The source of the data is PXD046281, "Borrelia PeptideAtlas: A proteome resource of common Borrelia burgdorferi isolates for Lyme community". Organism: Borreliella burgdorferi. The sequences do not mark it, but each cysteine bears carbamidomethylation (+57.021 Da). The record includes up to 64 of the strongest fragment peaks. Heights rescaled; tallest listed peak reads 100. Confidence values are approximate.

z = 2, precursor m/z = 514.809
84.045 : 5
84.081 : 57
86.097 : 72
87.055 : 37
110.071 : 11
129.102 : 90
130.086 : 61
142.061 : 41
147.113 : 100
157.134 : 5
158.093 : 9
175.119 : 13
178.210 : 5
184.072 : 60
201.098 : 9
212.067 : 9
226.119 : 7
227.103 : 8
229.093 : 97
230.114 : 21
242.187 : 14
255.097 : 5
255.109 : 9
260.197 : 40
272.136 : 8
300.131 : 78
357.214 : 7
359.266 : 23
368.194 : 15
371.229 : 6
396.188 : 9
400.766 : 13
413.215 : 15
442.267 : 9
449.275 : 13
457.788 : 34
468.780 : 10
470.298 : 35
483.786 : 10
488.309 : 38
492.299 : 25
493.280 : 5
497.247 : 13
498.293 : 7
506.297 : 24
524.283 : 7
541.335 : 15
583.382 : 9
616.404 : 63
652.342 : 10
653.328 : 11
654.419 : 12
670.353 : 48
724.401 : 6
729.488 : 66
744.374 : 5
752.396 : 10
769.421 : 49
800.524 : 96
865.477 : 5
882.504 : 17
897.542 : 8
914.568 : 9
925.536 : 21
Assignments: no assignments
Best candidate: no peptide assigned
Measured neutral mass: 1027.603 Da